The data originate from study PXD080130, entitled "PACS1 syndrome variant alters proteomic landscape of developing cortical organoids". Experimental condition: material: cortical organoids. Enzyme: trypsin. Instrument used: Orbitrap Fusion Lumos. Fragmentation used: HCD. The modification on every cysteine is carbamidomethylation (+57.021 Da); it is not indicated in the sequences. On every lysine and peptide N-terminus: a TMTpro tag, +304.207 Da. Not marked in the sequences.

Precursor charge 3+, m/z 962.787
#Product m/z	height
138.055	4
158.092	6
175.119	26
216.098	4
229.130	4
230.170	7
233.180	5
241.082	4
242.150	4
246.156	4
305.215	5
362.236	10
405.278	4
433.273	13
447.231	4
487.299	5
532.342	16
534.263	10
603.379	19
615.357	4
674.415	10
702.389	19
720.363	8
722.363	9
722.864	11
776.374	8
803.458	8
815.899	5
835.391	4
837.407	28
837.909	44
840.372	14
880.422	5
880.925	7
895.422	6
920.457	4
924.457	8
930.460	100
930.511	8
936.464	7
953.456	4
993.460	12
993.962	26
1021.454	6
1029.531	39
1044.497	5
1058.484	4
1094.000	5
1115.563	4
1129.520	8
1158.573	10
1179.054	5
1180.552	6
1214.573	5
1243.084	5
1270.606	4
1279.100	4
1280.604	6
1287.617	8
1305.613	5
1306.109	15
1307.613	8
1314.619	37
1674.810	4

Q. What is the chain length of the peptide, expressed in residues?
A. The peptide has 25 residues.

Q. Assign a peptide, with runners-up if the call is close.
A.
1. GAVAAEGAS(ph)DTEREEPTESQGLAAR 99%

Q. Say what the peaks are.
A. 158.092 [y1-NH3]; 175.119 [y1]; 229.130 [y2-NH3]; 242.150 [internal AVA]; 246.156 [y2]; 305.215 [intact tag]; 362.236 [b1]; 405.278 [a2]; 433.273 [b2]; 487.299 [y5]; 532.342 [b3]; 603.379 [b4]; 615.357 [y6]; 674.415 [b5]; 702.389 [y7]; 722.363 [y13++]; 722.864 [y13++ M+1]; 803.458 [b6]; 815.899 [b14-H3PO4++]; 837.407 [y15++]; 837.909 [y15++ M+1]; 880.422 [b15-H3PO4++]; 880.925 [b15-H3PO4++ M+1]; 993.460 [y19-H3PO4++]; 993.962 [y19-H3PO4++ M+1]; 1029.531 [y10]; 1115.563 [b10-H3PO4]; 1158.573 [y11]; 1287.617 [y12]

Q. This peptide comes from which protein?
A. PHD and RING finger domain-containing protein 1 (PHRF1, Q9P1Y6), residues 907 to 931.

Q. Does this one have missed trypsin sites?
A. The enzyme failed to cut after R13, giving a count of 1.

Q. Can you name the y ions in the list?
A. y1, y2, y5, y6, y7, y10, y11, y12, y13 and y15.